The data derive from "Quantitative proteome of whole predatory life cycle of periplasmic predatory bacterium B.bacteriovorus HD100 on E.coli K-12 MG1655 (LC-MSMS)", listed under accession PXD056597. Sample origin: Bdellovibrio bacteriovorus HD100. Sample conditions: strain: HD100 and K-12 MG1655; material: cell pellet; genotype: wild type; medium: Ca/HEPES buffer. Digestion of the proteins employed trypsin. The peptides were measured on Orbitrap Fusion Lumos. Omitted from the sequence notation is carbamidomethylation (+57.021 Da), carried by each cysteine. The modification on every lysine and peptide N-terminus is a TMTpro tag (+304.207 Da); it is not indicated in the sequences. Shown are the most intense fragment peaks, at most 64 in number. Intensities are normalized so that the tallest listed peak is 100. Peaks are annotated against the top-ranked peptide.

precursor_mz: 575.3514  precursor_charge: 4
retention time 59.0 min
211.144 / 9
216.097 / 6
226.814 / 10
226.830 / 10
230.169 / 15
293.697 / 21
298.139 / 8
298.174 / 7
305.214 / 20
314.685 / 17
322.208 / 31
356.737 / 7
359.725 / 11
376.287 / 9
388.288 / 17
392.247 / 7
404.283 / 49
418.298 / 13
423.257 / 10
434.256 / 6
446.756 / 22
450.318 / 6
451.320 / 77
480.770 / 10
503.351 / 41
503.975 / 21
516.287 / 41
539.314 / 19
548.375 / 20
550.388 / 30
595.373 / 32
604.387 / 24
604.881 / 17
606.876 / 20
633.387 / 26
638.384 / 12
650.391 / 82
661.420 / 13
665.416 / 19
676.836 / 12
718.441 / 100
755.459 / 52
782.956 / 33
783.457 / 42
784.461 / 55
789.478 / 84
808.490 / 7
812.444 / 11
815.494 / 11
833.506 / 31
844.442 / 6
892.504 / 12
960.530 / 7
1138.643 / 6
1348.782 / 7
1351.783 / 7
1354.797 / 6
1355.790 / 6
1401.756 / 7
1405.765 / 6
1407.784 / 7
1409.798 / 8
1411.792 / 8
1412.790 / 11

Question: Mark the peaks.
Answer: 211.144 -> internal-PI, 216.097 -> internal-TGG, 298.174 -> internal-PIS, 305.214 -> whole tag, 376.287 -> a1, 404.283 -> b1, 451.320 -> y1, 503.351 -> b2, 503.975 -> y8+++, 550.388 -> y2, 606.876 -> y5++, 650.391 -> y6++, 661.420 -> b4, 665.416 -> y3, 718.441 -> b5, 755.459 -> y8++, 789.478 -> b6, 808.490 -> b11-H2O++, 960.530 -> internal-PISKDD

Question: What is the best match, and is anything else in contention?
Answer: VVTGGAPISKDDVK, probability 99%
Probable co-eluting peptide: LNTLSPAEGSK, 3+, precursor 575.67. Ions: 595.373 -> y3, 633.387 -> b3, 833.506 -> b5, 892.504 -> y6